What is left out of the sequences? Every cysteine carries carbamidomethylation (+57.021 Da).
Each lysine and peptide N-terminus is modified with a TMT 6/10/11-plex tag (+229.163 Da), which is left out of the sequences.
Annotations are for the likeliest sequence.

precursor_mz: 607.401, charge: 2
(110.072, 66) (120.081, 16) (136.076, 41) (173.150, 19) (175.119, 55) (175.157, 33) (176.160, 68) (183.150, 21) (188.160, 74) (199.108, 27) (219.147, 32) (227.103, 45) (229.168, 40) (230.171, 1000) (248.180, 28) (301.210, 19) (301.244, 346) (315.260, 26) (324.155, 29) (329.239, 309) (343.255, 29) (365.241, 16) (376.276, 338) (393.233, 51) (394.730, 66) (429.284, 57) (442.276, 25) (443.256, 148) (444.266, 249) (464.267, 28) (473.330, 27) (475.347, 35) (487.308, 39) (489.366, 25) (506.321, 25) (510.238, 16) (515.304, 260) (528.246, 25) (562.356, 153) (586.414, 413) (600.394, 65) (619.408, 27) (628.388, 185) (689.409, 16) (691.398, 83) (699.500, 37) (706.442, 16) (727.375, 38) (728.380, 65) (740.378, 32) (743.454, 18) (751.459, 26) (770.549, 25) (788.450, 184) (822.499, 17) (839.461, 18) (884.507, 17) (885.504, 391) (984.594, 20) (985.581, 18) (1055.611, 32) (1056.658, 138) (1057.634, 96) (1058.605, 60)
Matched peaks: 376.276 (y_1), 586.414 (y_3), 699.500 (y_4), 329.239 (b_1), 444.266 (b_2), 515.304 (b_3), 628.388 (b_4), 301.244 (a_1), 487.308 (a_3), 600.394 (a_4), 230.171 (tag ion)
Top candidate: VDAIPIK
How sure: firm
Also possible: n/a
Modified residues: only the fixed ones | Chemical formula: C51[13C]8H102N10[15N]2O14 | Calculated monoisotopic mass: 1212.7848 Da | Intensity explained: 55% | Backbone bonds with an ion: 5 of 6 | Precursor neutral mass: 1212.787 Da

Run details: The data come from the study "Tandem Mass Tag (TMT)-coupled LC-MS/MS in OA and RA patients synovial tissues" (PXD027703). Organism of origin: Homo sapiens. The digestion used trypsin. Fragmentation by HCD; spectra measured on Q Exactive.